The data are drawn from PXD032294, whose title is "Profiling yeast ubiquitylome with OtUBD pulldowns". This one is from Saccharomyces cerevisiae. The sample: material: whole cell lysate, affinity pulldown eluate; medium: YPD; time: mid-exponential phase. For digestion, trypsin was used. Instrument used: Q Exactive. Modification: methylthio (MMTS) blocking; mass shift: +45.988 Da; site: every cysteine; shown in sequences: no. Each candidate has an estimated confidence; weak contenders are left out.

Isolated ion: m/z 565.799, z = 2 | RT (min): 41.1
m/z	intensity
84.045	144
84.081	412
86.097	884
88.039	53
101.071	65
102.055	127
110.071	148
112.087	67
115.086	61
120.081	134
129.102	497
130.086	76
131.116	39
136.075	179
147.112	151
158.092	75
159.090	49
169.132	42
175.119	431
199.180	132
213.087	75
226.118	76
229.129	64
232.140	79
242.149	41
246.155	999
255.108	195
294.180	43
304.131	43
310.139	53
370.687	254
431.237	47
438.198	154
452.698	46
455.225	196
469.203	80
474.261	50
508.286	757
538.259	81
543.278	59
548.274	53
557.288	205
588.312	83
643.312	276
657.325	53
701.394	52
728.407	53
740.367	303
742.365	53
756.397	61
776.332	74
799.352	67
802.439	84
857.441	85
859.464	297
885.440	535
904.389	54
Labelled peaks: 175.12 (y1), 246.16 (y2), 474.26 (y4), 588.31 (y5), 701.39 (y6), 802.44 (y7), 859.46 (y8), 508.29 (y9 2+), 543.28 (b5), 657.33 (b6), 756.40 (b7), 885.44 (b8), 158.09 (y1-NH3), 229.13 (y2-NH3), 255.11 (b2-NH3), 88.04 (a1), 728.41 (a7), 857.44 (a8), 557.29 (p-NH3 2+), 84.05 (Imm-E-H2O), 86.10 (Imm-L/I), 102.06 (Imm-E), 112.09 (Imm-R-NH3)
Top hit: DRGTINVEAR [99%]
Mods: none | Molecular formula: C45H79N17O17 | Monoisotopic mass: 1129.5840 Da | Intensity explained: 57% | Bonds covered: 9 of 9 | From protein: Phosphatidylethanolamine N-methyltransferase (CHO2, P05374) | Organism: Saccharomyces cerevisiae | Order taken from the database: none